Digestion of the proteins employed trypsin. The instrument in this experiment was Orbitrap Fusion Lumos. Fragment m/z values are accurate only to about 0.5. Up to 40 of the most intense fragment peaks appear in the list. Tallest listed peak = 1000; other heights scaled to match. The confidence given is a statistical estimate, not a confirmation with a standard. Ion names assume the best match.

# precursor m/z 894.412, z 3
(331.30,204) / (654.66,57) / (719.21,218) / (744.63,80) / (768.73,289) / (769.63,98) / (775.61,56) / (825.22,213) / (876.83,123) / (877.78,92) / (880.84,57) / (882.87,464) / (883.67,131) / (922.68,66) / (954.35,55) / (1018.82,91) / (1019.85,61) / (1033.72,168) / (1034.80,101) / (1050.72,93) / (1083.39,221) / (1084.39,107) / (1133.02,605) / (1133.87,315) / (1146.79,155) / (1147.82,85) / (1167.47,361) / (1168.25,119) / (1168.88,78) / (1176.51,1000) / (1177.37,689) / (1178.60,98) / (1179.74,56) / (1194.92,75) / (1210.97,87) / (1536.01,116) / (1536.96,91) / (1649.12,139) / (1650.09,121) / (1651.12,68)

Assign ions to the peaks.
y3 (331.30), y7 (775.61), y9 (1033.72), y10 (1146.79), b8 (922.68), b9 (1050.72), b11(2+) (654.66), b12(2+) (719.21), b13 (1536.01), b13(2+) (768.73), b14 (1649.12), b14(2+) (825.22), b16(2+) (954.35), b17(2+) (1018.82), b18(2+) (1083.39), b20(2+) (1176.51), b20-H2O(2+) (1167.47), b21-H2O(2+) (1210.97), y9 M+1 (1034.80), y10 M+1 (1147.82), b13 M+1 (1536.96), b14 M+1 (1650.09)

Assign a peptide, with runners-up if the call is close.
[Acetyl]-ATDHAQQQQQEEVIEEEEVSSPK
Reliability: very high

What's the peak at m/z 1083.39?
m/z 1083.39 is labelled b18(2+), which refers to the first 18 residues (ATDHAQQQQQEEVIEEEE), charge 2+.

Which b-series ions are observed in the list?
b8, b9, b11, b12, b13, b14, b16, b17, b18 and b20.

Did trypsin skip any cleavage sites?
Zero missed sites.

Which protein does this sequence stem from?
Small rubber particle protein (SELMODRAFT_450884, D8TCJ9), residues 2 to 24.